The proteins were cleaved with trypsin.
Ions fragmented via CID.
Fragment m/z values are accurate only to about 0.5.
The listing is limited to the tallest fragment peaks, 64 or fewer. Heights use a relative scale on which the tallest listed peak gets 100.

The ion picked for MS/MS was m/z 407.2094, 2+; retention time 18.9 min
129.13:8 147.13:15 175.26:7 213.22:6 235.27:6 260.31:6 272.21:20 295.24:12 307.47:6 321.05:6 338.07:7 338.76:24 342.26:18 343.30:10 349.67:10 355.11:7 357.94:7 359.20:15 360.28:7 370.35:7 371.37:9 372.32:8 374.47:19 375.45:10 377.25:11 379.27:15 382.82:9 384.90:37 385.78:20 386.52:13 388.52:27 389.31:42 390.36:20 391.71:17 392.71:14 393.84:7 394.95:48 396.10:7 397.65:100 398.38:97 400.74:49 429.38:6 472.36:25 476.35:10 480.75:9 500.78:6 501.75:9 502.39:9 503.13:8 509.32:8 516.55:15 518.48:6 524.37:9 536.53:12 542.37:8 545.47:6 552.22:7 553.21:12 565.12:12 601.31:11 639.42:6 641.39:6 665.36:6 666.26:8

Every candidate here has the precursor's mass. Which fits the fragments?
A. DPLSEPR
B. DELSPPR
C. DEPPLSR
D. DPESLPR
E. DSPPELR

D fits best. Per candidate, the matched b and y ions number 8 for A, 6 for B, 7 for C, 11 for D and 4 for E.

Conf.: good, 95%
Fragment annotation: prec-H2O 2+ = 398.38, y4 = 472.36, y2 = 272.21, b3 = 342.26, y5 = 601.31, b5-H2O = 524.37, b5 = 542.37, y1 = 175.26, b4 = 429.38, b6 = 639.42, b2 = 213.22